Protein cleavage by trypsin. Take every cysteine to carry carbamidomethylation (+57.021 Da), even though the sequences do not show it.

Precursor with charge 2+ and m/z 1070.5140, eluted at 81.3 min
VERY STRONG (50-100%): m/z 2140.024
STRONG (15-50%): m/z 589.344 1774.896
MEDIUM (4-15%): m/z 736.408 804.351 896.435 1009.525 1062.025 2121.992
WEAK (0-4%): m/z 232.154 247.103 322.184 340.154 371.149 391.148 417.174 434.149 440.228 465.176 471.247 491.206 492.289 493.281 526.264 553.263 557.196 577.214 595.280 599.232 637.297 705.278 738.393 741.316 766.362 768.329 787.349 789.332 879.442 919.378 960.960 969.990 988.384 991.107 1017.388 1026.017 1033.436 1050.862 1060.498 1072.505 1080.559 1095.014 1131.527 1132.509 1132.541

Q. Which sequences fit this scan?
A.
  SDYPNQVNNVLCFPGLFR - almost certain, 99%

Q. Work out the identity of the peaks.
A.
2140.024 → precursor+
1774.896 → y15+
589.344 → y5+
804.351 → b7+
1009.525 → y8+
896.435 → y7+
736.408 → y6+
322.184 → y2+
960.960 → y16-NH3++
577.214 → b5+
705.278 → b6+
492.289 → y4+
879.442 → y15-NH3++

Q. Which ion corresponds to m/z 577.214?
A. The peak at m/z 577.214 is assigned to b5+, which represents the first 5 residues (SDYPN), charge 1+.

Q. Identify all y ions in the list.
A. y2, y4, y5, y6, y7, y8 and y15.

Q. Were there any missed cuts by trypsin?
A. None were missed.